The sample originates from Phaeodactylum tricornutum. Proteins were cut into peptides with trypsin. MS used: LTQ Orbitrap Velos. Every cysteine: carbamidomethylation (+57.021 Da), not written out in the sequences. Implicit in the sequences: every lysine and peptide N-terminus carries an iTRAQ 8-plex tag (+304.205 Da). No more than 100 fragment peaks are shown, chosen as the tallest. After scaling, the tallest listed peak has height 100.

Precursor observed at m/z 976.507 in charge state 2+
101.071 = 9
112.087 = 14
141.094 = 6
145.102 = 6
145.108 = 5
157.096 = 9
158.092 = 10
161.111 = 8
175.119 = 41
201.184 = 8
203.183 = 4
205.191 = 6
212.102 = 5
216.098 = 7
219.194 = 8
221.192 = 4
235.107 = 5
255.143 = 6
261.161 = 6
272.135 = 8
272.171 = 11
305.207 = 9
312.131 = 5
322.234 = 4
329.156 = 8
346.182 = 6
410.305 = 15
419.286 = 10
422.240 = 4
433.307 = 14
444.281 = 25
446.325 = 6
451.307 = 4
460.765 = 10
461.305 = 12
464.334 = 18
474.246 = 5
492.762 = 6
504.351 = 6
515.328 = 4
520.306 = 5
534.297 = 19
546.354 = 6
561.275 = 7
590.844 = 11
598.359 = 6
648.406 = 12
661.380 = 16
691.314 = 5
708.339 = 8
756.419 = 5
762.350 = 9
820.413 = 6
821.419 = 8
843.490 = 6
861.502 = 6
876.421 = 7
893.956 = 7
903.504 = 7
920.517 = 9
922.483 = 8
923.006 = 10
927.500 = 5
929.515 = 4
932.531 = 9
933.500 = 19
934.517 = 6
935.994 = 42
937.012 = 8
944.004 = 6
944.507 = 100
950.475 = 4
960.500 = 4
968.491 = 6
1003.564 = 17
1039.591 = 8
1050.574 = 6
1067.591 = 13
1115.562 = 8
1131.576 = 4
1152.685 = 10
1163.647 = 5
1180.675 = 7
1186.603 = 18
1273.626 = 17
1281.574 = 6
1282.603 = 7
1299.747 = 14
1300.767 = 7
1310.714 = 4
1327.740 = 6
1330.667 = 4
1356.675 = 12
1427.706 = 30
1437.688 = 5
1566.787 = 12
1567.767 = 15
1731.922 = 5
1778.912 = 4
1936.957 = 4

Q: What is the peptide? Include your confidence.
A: RAM[+15.9949]SAFFLFSQGNR [0.99]

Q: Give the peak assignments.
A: parent-CH4SO 2+ at 944.507; y1 at 175.119; y13-CH4SO at 1427.706; y10 at 1186.603; y11 at 1273.626; b3-H2O at 661.380; immonium R-NH3 at 112.087; b7-CH4SO at 1067.591; b1 at 461.305; y1-NH3 at 158.092; b6-CH4SO at 920.517; immonium Q at 101.071; y9 at 1115.562; y6 at 708.339; y2-NH3 at 272.135; y3-NH3 at 329.156; y7 at 821.419; b8-CH4SO at 1180.675; y5 at 561.275; y8 at 968.491; b9-CH4SO at 1327.740; b5-NH3 at 820.413; y3 at 346.182; a2 at 504.351; y4 at 474.246; y6-NH3 at 691.314; b7 at 1131.576; b2-NH3 at 515.328; y8-H2O at 950.475

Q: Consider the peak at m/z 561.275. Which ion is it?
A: Peak at m/z 561.275, assigned y5: the last 5 residues (SQGNR), charge 1+.

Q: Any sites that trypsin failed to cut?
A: Cleavage was missed after R1, for a total of 1.